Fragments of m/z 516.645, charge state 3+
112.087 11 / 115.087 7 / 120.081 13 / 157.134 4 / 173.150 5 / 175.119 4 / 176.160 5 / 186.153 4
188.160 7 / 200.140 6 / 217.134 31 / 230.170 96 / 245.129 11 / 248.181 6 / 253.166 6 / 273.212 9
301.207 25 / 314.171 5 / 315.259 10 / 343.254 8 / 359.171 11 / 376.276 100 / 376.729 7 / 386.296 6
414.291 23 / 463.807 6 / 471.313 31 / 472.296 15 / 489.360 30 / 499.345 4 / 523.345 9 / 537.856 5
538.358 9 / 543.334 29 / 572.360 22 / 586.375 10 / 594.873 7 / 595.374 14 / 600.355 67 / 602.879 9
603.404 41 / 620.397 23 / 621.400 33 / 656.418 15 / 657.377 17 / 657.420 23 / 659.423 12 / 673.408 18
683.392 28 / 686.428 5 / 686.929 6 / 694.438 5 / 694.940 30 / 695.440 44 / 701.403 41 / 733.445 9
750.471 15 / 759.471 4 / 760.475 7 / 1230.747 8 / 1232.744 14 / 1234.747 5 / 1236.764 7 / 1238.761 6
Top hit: (tmt)-ALGETPFNIK(tmt)
Estimated probability: 0.99
Mods: a TMT 6/10/11-plex tag on the N-terminus and a TMT 6/10/11-plex tag on K10; Bonds covered: 9 of 9; Species: Synechococcus elongatus; Stretches of unproven order: none
Explained peaks: Imm-F (120.081) | internal PF-CO (217.134) | tag ion (230.170) | internal PF (245.129) | a1 (273.212) | b1 (301.207) | internal PFN (359.171) | y1 (376.276) | a2 (386.296) | b2 (414.291) | b3 (471.313) | y2 (489.360) | a4 (572.360) | y3-NH3 (586.375) | b4 (600.355) | y3 (603.404) | a5 (673.408) | b5-H2O (683.392) | b5 (701.403) | y4-NH3 (733.445) | y4 (750.471)

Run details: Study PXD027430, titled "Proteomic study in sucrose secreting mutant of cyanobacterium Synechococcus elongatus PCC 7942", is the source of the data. The sample was prepared from Synechococcus elongatus PCC 7942 = FACHB-805. Recorded for this sample: strain: PCC 7942. Protein cleavage by trypsin. Mass spectrometer: Q Exactive HF.